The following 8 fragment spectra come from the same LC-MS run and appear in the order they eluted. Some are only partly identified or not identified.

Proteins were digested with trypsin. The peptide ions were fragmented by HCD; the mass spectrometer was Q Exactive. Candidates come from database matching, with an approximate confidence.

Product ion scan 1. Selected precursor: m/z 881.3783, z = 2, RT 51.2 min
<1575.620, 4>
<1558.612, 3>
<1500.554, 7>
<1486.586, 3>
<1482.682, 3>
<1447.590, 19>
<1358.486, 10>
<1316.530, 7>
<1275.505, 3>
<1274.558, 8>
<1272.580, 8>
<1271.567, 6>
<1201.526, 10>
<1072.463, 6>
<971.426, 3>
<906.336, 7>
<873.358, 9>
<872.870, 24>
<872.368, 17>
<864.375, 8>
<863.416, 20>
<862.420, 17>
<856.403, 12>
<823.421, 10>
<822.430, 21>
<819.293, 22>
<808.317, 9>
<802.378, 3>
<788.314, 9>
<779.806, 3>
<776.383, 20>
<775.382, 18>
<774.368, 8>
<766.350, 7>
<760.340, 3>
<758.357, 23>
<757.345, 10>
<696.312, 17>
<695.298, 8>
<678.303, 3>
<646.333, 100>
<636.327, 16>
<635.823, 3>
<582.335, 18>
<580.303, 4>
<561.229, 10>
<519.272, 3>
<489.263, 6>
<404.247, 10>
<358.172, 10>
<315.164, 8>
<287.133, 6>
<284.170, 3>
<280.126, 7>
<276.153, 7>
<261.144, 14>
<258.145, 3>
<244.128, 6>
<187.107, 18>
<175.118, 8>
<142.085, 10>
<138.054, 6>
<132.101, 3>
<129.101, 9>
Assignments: precursor-17^2 = 872.870, precursor-18^2 = 872.368, y7 = 856.403, y10 = 1201.526, b11 = 1358.486, b4 = 561.229, y3 = 404.247, b13^2 = 808.317, precursor-17^2 M+1 = 873.358, y1-18 = 129.101, b7 = 906.336, y2 = 276.153, y9 = 1072.463, y2-18 = 258.145, b12 = 1486.586, y8 = 971.426, y4 = 519.272
Best candidate: RQM(+15.99)EETDSSYDKEK
Match confidence: 90%
Other possibilities: -

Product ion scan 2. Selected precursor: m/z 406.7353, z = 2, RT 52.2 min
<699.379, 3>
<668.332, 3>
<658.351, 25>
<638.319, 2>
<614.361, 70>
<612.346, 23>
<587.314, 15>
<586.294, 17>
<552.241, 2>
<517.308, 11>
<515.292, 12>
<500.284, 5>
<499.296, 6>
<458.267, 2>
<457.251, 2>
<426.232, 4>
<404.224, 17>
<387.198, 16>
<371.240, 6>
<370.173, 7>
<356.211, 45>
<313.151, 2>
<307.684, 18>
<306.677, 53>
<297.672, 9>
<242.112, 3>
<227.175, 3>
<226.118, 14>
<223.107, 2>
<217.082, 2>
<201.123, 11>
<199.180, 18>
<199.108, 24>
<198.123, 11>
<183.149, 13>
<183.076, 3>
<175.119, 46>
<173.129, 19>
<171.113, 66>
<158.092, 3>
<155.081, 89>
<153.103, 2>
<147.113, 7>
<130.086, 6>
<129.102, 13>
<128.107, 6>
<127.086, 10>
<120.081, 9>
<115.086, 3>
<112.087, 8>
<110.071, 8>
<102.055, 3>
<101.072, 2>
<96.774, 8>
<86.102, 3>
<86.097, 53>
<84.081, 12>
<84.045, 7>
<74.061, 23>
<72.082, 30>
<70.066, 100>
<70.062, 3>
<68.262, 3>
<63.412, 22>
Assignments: no assignments
Best candidate: unknown

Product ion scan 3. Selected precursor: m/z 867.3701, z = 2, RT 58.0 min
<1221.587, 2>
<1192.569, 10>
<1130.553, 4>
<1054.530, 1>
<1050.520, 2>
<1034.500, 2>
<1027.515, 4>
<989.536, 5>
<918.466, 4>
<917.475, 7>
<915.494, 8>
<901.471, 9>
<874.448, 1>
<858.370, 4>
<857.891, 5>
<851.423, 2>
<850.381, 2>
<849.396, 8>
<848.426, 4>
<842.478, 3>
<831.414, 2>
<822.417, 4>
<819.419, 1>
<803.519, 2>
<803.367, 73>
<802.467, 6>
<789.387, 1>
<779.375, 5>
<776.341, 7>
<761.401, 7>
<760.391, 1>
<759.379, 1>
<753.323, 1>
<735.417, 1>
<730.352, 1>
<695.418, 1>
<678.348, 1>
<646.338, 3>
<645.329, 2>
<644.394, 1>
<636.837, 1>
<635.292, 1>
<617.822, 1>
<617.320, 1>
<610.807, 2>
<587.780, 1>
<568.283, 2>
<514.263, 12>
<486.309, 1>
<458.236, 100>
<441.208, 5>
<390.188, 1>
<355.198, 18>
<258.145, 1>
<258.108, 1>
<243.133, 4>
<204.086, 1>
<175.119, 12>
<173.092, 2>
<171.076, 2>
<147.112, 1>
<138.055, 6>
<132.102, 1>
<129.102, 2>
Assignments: no assignments
Best candidate: unknown

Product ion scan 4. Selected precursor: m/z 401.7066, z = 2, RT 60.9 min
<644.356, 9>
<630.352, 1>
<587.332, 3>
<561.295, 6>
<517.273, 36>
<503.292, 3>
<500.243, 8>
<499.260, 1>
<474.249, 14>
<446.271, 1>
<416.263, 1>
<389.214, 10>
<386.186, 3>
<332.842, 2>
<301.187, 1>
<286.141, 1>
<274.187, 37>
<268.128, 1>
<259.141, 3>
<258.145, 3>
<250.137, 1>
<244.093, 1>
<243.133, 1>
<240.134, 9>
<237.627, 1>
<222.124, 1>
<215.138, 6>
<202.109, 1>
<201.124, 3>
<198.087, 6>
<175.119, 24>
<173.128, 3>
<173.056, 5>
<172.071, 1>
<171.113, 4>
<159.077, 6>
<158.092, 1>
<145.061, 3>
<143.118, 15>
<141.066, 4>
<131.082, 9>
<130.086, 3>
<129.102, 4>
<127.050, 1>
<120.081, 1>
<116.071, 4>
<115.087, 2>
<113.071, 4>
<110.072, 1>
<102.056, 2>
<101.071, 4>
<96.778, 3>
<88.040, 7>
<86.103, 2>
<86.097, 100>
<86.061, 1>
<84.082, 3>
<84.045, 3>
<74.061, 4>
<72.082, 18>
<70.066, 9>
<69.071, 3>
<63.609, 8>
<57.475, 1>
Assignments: imm(L/I) = 86.097, y2 = 274.187, y4 = 517.273, y1 = 175.119, imm(V) = 72.082, int GI-28 = 143.118, y3 = 389.214, y4-17 = 500.243, a1 = 88.040, b2 = 173.056, imm(Q) = 101.071, int GI = 171.113, a2 = 145.061, imm(Q-17) = 84.045, a3 = 258.145, y4^2 = 259.141, y5 = 630.352, b3 = 286.141, y4-18 = 499.260, int QD = 244.093, y1-17 = 158.092, b3-18 = 268.128, y4-18^2 = 250.137
Best candidate: DGIQDVR
Match confidence: 85%
Other possibilities: -

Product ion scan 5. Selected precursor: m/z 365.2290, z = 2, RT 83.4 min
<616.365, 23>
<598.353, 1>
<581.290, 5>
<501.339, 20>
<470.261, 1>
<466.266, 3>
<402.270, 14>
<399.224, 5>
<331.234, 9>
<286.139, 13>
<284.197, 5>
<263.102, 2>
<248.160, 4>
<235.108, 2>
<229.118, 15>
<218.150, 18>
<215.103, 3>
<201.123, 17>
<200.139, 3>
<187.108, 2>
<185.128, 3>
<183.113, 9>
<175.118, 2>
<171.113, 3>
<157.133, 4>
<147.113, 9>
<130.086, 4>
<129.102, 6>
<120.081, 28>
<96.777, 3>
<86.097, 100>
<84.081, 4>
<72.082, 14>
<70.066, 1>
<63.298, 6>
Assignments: imm(L/I) = 86.097, y6 = 616.365, y5 = 501.339, a2 = 201.123, b2 = 229.118, imm(V) = 72.082, y4 = 402.270, int DVA = 286.139, y1 = 147.113, y3 = 331.234, y1-18 = 129.102, b4 = 399.224, int AL-28 = 157.133, y1-17 = 130.086, imm(K-17) = 84.081, int DV = 215.103, int VA = 171.113, int AL = 185.128, int DV-28 = 187.108, b5 = 470.261, y6-18 = 598.353
Best candidate: LDVAALK
Match confidence: 95%
Other possibilities: -

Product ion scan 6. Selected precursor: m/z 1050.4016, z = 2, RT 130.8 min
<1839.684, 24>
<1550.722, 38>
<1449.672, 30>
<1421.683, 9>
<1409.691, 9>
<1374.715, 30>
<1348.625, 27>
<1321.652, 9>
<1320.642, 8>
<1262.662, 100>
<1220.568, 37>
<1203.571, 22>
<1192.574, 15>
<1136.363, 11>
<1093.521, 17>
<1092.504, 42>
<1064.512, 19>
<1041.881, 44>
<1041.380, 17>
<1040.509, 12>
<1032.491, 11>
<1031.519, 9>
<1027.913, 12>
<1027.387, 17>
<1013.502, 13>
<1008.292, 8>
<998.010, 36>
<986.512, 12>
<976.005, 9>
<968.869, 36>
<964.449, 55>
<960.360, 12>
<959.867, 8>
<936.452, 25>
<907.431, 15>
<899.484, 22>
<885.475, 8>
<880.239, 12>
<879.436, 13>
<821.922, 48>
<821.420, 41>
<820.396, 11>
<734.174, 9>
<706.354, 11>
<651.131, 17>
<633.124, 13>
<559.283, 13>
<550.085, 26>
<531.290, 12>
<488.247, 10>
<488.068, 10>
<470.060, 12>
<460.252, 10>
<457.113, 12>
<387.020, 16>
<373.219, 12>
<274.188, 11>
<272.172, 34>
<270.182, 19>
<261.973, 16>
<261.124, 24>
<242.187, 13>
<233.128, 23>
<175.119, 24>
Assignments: no assignments
Best candidate: no confident match

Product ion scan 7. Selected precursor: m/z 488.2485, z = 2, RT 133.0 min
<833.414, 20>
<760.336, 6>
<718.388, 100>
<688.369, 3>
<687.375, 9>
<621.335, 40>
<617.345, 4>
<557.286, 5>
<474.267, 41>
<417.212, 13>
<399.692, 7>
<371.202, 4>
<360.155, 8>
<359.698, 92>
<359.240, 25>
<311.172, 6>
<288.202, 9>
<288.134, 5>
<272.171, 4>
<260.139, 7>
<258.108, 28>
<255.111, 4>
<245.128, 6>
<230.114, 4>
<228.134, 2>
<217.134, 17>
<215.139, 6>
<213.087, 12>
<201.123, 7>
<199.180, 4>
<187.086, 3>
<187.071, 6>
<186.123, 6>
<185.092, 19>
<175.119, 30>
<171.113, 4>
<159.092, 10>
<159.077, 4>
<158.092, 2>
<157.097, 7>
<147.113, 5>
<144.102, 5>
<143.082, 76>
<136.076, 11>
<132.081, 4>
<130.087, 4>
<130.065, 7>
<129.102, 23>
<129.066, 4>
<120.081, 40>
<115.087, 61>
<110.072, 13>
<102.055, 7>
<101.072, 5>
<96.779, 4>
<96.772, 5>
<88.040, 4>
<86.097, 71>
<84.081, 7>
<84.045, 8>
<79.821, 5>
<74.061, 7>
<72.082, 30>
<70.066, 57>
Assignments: no assignments
Best candidate: no peptide assigned

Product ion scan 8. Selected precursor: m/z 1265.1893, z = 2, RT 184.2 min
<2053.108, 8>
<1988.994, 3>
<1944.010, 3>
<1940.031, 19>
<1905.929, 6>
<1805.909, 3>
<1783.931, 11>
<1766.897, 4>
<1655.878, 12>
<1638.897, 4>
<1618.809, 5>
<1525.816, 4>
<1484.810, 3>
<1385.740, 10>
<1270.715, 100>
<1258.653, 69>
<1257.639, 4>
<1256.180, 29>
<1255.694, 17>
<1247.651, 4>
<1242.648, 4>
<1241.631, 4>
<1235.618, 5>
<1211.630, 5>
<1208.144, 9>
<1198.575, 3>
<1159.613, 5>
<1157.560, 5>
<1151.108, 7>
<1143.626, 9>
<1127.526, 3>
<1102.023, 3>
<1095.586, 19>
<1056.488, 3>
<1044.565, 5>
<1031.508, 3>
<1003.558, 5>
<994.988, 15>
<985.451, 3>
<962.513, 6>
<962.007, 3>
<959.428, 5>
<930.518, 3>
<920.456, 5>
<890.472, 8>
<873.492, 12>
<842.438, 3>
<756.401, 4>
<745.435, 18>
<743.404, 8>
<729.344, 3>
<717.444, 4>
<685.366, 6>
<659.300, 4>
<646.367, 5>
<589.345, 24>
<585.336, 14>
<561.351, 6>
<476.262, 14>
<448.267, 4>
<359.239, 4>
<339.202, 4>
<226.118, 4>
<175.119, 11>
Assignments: no assignments
Best candidate: no reliable match